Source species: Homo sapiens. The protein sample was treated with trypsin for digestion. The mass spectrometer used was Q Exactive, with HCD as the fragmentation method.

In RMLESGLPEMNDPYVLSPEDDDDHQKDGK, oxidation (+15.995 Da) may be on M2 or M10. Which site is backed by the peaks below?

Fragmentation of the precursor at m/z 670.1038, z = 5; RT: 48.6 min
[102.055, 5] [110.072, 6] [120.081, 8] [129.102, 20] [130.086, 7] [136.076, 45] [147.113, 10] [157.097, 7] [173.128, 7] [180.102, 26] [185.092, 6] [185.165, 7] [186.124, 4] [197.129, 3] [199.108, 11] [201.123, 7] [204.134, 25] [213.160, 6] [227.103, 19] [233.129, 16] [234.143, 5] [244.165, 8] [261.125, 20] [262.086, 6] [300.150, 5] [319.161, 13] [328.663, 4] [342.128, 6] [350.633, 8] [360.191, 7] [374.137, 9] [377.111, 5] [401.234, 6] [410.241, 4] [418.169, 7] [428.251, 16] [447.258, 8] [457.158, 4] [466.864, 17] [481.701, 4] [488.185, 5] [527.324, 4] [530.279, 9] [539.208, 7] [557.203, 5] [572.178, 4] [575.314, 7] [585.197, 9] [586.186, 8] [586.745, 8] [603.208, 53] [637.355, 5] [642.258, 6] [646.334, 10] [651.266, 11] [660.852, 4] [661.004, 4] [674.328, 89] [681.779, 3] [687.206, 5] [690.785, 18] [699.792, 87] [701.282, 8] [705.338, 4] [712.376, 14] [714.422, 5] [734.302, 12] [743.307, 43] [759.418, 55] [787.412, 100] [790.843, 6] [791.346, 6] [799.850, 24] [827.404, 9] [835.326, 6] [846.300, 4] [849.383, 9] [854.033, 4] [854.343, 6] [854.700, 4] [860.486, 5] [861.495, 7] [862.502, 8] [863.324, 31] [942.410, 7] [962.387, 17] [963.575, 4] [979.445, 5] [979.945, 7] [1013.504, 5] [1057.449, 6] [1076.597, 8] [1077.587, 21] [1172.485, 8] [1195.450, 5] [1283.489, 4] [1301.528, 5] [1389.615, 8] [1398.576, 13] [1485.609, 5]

M10 accounts for b4 at 530.279, b6 at 674.328 and b7 at 787.412, which M2 cannot do. RMLESGLPEM[Oxidation]NDPYVLSPEDDDDHQKDGK, modified at M10.

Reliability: firm
Annotated peaks:
mz,ion
102.055,immonium E
110.072,immonium H
129.102,y1-H2O
130.086,y1-NH3
136.076,immonium Y
147.113,y1
157.097,internal-SP-CO
185.092,internal-SP
185.165,internal-VL-CO
186.124,y2-H2O
199.108,internal-PE-CO
201.123,b3++
204.134,y2
213.160,internal-VL
227.103,internal-PE
233.129,internal-PY-CO
261.125,internal-PY
262.086,internal-M[Oxidation]N
300.150,b5-H2O++
319.161,y3
328.663,b6-H2O++
342.128,internal-PED
360.191,internal-PYV
374.137,internal-PEM[Oxidation]
377.111,internal-M[Oxidation]ND
401.234,b3
447.258,y4
457.158,internal-PEDD
466.864,y12+++
530.279,b4
575.314,y5
586.745,y10++
603.208,internal-PEM[Oxidation]ND
642.258,y11-H2O++
646.334,a6
651.266,y11++
674.328,b6
687.206,internal-PEDDDD
690.785,y12-H2O++
699.792,y12++
712.376,y6
734.302,y13-H2O++
743.307,y13++
759.418,a7
787.412,b7
790.843,y14-H2O++
791.346,y14-NH3++
799.850,y14++
827.404,y7
849.383,y15++
854.033,y22+++
979.445,y17++
979.945,y17++ isotope
1013.504,b9
1057.449,y9
1172.485,y10
1301.528,y11
1389.615,b12
1398.576,y12
1485.609,y13